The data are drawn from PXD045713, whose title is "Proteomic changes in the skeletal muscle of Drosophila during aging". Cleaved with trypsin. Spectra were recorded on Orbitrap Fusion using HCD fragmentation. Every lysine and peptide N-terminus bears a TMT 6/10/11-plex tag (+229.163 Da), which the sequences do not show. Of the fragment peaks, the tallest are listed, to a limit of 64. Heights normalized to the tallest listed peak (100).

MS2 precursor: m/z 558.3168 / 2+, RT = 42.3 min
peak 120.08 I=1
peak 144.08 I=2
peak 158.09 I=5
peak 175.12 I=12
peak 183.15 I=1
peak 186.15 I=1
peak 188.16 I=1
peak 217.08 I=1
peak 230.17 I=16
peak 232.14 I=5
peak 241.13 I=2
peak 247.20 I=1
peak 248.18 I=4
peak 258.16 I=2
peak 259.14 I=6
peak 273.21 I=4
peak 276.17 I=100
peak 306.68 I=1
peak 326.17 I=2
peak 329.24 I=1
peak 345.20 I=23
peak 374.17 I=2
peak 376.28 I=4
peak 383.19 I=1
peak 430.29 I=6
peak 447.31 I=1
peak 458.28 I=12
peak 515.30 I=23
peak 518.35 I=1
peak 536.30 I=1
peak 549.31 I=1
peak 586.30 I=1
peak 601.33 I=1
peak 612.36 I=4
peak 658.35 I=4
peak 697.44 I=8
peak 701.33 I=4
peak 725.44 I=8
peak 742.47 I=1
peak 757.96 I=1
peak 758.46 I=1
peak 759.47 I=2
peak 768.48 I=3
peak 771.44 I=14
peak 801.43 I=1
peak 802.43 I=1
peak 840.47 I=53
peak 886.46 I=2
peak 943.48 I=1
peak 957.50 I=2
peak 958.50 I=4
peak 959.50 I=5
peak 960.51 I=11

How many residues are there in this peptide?
Peptide length = 8 residues.

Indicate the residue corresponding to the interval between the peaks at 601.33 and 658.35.
The distance between the peaks is 57.02, which fits the residue mass of glycine (G), 57.02.

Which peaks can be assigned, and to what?
y1 +R = 175.12 | y2 +T = 276.17 | y5 +PID = 601.33 | y6 +G = 658.35 | y7 +L = 771.44 | b1 +D = 345.20 | b2 +L = 458.28 | b3 +G = 515.30 | b4 +P = 612.36 | b5 +I = 725.44 | b6 +D = 840.47 | y1-NH3 = 158.09 | y2-H2O = 258.16 | y2-NH3 = 259.14 | y3-NH3 = 374.17 | a2 = 430.29 | a5 = 697.44 | prec-H2O^2+ = 549.31 | internal DT = 217.08 | internal PID = 326.17 | internal GPID = 383.19 | cleaved tag = 230.17

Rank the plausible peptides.
DLGPIDTR
How sure: 0.99
Close rivals: none found